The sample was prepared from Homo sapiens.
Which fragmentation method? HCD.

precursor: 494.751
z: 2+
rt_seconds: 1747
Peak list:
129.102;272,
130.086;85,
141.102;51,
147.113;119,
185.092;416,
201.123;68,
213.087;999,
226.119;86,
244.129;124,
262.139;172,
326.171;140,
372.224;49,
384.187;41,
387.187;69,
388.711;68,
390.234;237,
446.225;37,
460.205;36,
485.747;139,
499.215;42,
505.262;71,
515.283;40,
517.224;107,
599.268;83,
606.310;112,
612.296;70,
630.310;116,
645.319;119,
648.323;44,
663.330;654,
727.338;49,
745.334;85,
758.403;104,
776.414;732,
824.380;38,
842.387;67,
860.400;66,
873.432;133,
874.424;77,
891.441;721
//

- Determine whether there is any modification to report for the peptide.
  No, nothing to report.

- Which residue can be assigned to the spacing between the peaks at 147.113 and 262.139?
  The residue mass of aspartate (D) is 115.027, which matches the gap of 115.026.

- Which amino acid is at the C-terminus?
  K = lysine.

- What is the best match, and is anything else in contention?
  1. PDLGTDKDK | very high, 99%

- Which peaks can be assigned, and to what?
  129.102 [y1-18], 130.086 [y1-17], 147.113 [y1], 185.092 [a2], 213.087 [b2], 244.129 [y2-18], 262.139 [y2], 326.171 [b3], 372.224 [y3-18], 387.187 [int(DLGT)], 388.711 [y7^2], 390.234 [y3], 446.225 [y8^2], 460.205 [int(TDKD)], 485.747 [precursor-18^2], 505.262 [y4], 599.268 [b6], 606.310 [y5], 645.319 [y6-18], 663.330 [y6], 758.403 [y7-18], 776.414 [y7], 824.380 [b8-18], 842.387 [b8], 873.432 [y8-18], 891.441 [y8]

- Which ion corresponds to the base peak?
  m/z 213.087: b2, the first 2 residues (PD), charge 1+.

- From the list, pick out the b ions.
  b2, b3, b6 and b8.